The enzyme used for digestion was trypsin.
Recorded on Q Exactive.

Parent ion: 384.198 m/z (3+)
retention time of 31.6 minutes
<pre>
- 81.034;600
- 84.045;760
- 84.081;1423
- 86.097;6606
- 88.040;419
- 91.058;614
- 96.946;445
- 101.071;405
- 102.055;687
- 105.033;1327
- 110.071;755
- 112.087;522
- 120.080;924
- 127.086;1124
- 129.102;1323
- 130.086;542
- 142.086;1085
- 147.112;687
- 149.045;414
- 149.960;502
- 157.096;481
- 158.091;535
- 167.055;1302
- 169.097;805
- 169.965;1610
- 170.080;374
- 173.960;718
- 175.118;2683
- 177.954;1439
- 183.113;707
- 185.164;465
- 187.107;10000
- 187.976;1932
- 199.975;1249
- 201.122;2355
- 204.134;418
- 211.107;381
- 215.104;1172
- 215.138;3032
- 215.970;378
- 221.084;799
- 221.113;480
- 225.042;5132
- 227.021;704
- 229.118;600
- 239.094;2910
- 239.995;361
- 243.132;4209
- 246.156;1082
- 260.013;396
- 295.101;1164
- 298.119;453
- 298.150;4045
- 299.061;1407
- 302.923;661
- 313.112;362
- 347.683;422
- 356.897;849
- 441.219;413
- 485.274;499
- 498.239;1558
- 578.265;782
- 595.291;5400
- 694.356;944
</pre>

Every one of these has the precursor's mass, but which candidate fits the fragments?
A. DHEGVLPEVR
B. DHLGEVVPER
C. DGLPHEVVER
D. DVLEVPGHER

D fits best.

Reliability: 99%
Ion assignments: 187.11 is a2 | 86.10 is immonium L/I | 595.29 is y5 | 243.13 is int(LE) | 298.15 is y5++ | 215.14 is int(LE-CO) | 175.12 is y1 | 201.12 is int(EV-CO) | 498.24 is y4 | 215.10 is b2 | 694.36 is y6 | 578.27 is y5-NH3 | 84.05 is immonium E-H2O | 110.07 is immonium H | 102.06 is immonium E | 229.12 is int(EV) | 158.09 is y1-NH3 | 112.09 is immonium R-NH3 | 221.11 is y3++ | 347.68 is y6++ | 88.04 is a1 | 441.22 is y3 | 211.11 is int(EV-H2O)